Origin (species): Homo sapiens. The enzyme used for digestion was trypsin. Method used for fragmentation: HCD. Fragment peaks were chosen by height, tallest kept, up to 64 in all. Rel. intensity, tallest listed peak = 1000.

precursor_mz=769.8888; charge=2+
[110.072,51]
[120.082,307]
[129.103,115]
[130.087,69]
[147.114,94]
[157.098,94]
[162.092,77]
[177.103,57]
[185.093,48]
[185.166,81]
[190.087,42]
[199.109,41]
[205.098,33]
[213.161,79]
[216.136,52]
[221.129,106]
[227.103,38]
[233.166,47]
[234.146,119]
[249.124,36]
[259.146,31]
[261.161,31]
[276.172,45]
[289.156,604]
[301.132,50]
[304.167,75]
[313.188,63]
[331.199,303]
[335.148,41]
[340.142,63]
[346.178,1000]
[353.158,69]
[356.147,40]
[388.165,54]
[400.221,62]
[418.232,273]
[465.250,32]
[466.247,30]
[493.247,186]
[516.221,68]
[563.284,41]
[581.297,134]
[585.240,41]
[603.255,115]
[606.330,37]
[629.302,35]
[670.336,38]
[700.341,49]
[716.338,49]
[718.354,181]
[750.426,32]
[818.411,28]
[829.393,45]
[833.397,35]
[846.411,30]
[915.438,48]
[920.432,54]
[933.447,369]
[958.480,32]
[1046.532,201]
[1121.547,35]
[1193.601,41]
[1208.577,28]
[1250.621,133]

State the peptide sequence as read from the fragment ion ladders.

Neutral precursor mass: 1537.763 Da, from m/z 769.8888 at charge 2+.

y series | from C-terminus | start H2O + H+ (19.018):
y1 147.114: +128.096 = K
y2 234.146: +87.032 = S
y3 331.199: +97.053 = P
y4 418.232: +87.033 = S
y5 581.297: +163.065 = Y
y6 718.354: +137.057 = H
y7 846.411: +128.057 = Q
y8 933.447: +87.036 = S
y9 1046.532: +113.085 = L/I
y10 1193.601: +147.069 = F
y11 1250.621: +57.020 = G
The last y ion falls 288.15 short of MH+, which corresponds to a gap (residues unknown)

b ions read from the N-terminal end; the starting point is a proton (1.007):
b1 190.087: +189.080 = F with the terminal +42.01
b2 289.156: +99.069 = V
b3 346.178: +57.022 = G
b4 493.247: +147.069 = F
b5 606.330: +113.083 = L/I
b ion 958.480: +352.150 = a gap (residues unknown)
b ion 1121.547: +163.067 = Y
b ion 1208.577: +87.030 = S
Gap from the last b ion to MH+ - H2O: 312.18 = perhaps R + R

Match: (ac)-FVGFISQHYSPSK, calculated mass 1537.757 Da. Caveat: nothing in these steps tells L from I.

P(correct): 99%
Ion assignments: 110.072 [immonium H]; 120.082 [immonium F]; 129.103 [y1-H2O+]; 130.087 [y1-NH3+]; 147.114 [y1+]; 157.098 [internal VG]; 162.092 [a1+]; 177.103 [internal GF-CO]; 185.093 [internal SP]; 190.087 [b1+]; 205.098 [internal GF]; 216.136 [y2-H2O+]; 234.146 [y2+]; 261.161 [a2+]; 289.156 [b2+]; 301.132 [internal HY]; 304.167 [internal VGF]; 313.188 [y3-H2O+]; 331.199 [y3+]; 335.148 [internal SQH-H2O]; 346.178 [b3+]; 353.158 [internal SQH]; 388.165 [internal HYS]; 400.221 [y4-H2O+]; 418.232 [y4+]; 465.250 [a4+]; 493.247 [b4+]; 516.221 [internal SQHY]; 563.284 [y5-H2O+]; 581.297 [y5+]; 606.330 [b5+]; 700.341 [y6-H2O+]; 718.354 [y6+]; 829.393 [y7-NH3+]; 846.411 [y7+]; 915.438 [y8-H2O+]; 933.447 [y8+]; 958.480 [b8+]; 1046.532 [y9+]; 1121.547 [b9+]; 1193.601 [y10+]; 1208.577 [b10+]; 1250.621 [y11+]